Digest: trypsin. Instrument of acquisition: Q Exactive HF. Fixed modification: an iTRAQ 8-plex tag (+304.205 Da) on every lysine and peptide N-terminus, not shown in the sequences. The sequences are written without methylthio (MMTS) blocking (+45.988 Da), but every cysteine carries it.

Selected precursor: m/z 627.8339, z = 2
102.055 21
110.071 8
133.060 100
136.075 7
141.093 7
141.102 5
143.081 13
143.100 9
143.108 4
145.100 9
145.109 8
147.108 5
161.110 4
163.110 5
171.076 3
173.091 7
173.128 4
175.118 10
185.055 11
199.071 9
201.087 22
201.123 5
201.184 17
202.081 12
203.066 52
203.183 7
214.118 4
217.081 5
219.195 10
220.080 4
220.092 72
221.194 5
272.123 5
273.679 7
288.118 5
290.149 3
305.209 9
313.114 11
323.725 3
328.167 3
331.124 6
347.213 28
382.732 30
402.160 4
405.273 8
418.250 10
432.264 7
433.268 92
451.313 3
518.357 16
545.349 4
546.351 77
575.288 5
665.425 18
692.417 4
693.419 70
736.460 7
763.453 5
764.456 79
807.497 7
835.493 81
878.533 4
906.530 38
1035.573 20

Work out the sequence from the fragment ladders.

The precursor has m/z 627.8339 and charge 2+, which gives a neutral mass of 1253.653 Da.

For the b series, read from the N-terminus and start from a proton (1.007):
b1 433.268: +432.261 = Q with the terminal +304.21
b2 546.351: +113.083 = L/I
b3 693.419: +147.068 = F
b4 764.456: +71.037 = A
b5 835.493: +71.037 = A
b6 906.530: +71.037 = A
b7 1035.573: +129.043 = E
Delta (MH+ - H2O - last b): 201.08 = maybe N + S; order not shown

So far the sequence reads QLFAAAE<201.08>, with masses in place of the unread parts. L = Leu or Ile.

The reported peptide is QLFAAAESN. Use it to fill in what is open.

The gap of 201.08 is SN, calculated 201.075.
Total: 1253.656 Da calculated, 1253.653 Da from the precursor.

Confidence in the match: 99%
Fragment ions: {"102.055": "imm(E)", "133.060": "y(1)", "143.081": "int. AA", "173.091": "int. AE-CO", "199.071": "int. ES-H2O", "201.087": "int. AE", "202.081": "y(2)-H2O", "203.066": "y(2)-NH3", "214.118": "int. AAA", "217.081": "int. ES", "220.092": "y(2)", "272.123": "int. AAE", "288.118": "int. AES", "290.149": "int. FAA", "305.209": "tag ion", "331.124": "y(3)-H2O", "402.160": "y(4)-H2O", "405.273": "a(1)", "433.268": "b(1)", "518.357": "a(2)", "546.351": "b(2)", "665.425": "a(3)", "693.419": "b(3)", "736.460": "a(4)", "764.456": "b(4)", "807.497": "a(5)", "835.493": "b(5)", "878.533": "a(6)", "906.530": "b(6)", "1035.573": "b(7)"}